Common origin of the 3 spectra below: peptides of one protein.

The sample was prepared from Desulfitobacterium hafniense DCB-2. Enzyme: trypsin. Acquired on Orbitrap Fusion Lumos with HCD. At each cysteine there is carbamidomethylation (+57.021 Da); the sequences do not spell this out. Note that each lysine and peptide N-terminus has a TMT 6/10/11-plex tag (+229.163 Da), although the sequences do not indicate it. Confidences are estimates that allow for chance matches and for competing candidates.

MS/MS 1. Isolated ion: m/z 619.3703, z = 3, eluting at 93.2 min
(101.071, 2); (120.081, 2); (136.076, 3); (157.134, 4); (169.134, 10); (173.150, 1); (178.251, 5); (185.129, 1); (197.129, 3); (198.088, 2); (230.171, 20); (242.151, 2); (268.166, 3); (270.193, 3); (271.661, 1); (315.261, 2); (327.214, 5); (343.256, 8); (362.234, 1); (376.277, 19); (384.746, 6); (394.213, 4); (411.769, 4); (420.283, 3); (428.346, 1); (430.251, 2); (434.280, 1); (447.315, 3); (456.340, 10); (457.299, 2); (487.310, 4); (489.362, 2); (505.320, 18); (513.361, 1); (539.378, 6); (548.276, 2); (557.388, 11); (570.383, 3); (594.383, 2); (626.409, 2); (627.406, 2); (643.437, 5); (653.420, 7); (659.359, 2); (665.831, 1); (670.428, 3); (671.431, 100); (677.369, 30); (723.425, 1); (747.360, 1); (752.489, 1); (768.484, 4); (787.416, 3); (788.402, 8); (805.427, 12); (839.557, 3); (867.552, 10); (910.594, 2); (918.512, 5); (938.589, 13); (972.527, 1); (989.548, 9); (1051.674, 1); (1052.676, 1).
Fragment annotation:
  376.277 y1
  505.320 y2
  677.369 y4
  805.427 y5
  918.512 y6
  989.548 y7
  343.256 b1
  456.340 b2
  557.388 b3
  671.431 b4
  768.484 b5
  867.552 b6
  938.589 b7
  1051.674 b8
  487.310 y2-H2O
  659.359 y4-H2O
  787.416 y5-H2O
  788.402 y5-NH3
  394.213 y5-H2O²⁺
  972.527 y7-NH3
  539.378 b3-H2O
  653.420 b4-H2O
  315.261 a1
  428.346 a2
  643.437 a4
  839.557 a6
  910.594 a7
  157.134 int. AI-CO
  169.134 int. PV-CO
  185.129 int. AI
  197.129 int. PV
  242.151 int. IQ
  268.166 int. PVA
  101.071 Imm-Q
  230.171 intact tag
  1052.676 b8+i
Best hit: LLTNPVAIQGDEK
Probability correct: 99%

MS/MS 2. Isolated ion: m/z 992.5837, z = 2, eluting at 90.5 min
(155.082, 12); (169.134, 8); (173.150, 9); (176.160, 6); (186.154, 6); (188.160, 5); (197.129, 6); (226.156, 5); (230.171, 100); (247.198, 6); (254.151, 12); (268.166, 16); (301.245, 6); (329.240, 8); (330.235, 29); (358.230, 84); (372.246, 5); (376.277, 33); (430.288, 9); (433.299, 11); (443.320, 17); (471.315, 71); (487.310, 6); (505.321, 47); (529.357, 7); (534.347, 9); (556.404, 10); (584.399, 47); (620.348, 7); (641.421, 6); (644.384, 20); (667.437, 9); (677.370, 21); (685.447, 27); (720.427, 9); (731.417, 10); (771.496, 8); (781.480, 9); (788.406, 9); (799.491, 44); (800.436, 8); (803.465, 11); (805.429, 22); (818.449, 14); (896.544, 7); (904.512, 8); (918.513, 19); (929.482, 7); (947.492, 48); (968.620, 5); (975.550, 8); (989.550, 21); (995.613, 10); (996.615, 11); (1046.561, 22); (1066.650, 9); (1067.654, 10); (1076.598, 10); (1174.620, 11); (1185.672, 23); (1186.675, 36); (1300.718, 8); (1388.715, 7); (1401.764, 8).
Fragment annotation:
  376.277 y1
  505.321 y2
  620.348 y3
  677.370 y4
  805.429 y5
  918.513 y6
  989.550 y7
  1185.672 y9
  358.230 b1
  471.315 b2
  584.399 b3
  685.447 b4
  799.491 b5
  896.544 b6
  995.613 b7
  1066.650 b8
  487.310 y2-H2O
  788.406 y5-NH3
  667.437 b4-H2O
  781.480 b5-H2O
  330.235 a1
  443.320 a2
  556.404 a3
  771.496 a5
  169.134 int. PV-CO
  197.129 int. PV
  268.166 int. PVA
  230.171 intact tag
  996.615 b7+i
  1067.654 b8+i
Best hit: QLLTNPVAIQGDEK
Probability correct: 99%

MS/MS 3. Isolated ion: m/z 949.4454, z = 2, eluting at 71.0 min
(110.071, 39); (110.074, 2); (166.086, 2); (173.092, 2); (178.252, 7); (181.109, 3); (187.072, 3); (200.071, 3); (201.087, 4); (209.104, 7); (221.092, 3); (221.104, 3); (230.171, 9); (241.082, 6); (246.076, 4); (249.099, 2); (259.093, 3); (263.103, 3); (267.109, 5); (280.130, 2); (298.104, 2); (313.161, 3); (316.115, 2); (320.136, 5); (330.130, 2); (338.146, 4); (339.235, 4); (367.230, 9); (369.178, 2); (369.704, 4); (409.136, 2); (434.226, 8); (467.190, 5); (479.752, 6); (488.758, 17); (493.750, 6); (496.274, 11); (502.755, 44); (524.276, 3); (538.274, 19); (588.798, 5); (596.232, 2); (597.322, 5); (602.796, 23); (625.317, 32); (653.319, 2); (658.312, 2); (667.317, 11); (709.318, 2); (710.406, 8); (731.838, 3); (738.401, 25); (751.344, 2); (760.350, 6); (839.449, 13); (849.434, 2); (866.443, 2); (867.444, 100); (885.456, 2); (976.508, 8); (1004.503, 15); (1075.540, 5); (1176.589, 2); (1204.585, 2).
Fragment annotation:
  166.086 y1
  280.130 y2
  367.230 b1
  496.274 b2
  625.317 b3
  738.401 b4
  867.444 b5
  1004.503 b6
  1075.540 b7
  538.274 b7²⁺
  1204.585 b8
  602.796 b8²⁺
  667.317 b9²⁺
  731.838 b10²⁺
  760.350 b11²⁺
  263.103 y2-NH3
  849.434 b5-H2O
  658.312 b9-H2O²⁺
  751.344 b11-H2O²⁺
  339.235 a1
  597.322 a3
  710.406 a4
  839.449 a5
  976.508 a6
  1176.589 a8
  173.092 int. AE-CO
  181.109 int. HA-CO
  187.072 int. EG
  201.087 int. AE
  209.104 int. HA
  241.082 int. EE-H2O
  249.099 int. EH-H2O
  259.093 int. EE
  267.109 int. EH
  298.104 int. EEG-H2O
  316.115 int. EEG
  320.136 int. EHA-H2O
  330.130 int. AEE
  338.146 int. EHA
  467.190 int. EHAE
  110.071 Imm-H
  230.171 intact tag
Best hit: HEELEHAEEEGVNF
Probability correct: 99%

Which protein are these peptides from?
Glutamate synthase (NADPH), homotetrameric (Dhaf_3501, B8FQ58).

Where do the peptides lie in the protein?
HEELEHAEEEGVNF (321-334), QLLTNPVAIQGDEK (335-348), LLTNPVAIQGDEK (336-348).

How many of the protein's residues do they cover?
Of the 463 residues in the protein, the peptides cover 28, or 6%.